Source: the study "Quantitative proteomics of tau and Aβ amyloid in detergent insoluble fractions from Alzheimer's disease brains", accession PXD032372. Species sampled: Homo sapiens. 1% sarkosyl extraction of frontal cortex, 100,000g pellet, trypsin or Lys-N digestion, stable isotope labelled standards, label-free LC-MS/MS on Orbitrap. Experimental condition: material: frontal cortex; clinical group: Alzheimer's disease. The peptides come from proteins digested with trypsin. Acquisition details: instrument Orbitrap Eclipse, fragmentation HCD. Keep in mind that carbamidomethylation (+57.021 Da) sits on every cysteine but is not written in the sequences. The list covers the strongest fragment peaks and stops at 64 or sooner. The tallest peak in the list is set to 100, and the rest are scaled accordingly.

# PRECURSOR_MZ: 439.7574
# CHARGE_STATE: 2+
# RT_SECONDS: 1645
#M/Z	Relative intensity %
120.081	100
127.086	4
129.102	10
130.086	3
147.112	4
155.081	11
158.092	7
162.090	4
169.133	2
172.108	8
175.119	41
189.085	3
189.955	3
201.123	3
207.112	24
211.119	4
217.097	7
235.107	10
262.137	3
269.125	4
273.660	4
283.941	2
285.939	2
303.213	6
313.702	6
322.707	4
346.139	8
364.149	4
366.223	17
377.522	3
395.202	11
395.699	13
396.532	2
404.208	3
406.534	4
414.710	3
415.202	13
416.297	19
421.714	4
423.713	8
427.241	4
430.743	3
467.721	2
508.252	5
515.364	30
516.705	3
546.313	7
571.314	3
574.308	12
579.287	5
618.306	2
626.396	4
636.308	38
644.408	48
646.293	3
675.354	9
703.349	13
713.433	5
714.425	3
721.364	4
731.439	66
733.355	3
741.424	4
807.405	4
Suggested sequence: FSEVLKR
How sure: 0.99
Other candidates: none
Calculated monoisotopic mass: 877.5022 Da | Precursor mass error: -2.2 ppm | Bond coverage: 6 of 6 | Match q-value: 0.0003 | Protein: Creatine kinase B-type (CKB, P12277) | Measured neutral mass: 877.500 Da
Peak identities: F immonium = 120.081, y6 = 731.439, y5 = 644.408, y1 = 175.119, y4 = 515.364, a2 = 207.112, y3 = 416.297, y6++ = 366.223, b2 = 235.107, b3-H2O = 346.139, y1-NH3 = 158.092, b2-H2O = 217.097, y2 = 303.213, y5-H2O++ = 313.702, y6-H2O = 713.433, b3 = 364.149, y5-H2O = 626.396, y5++ = 322.707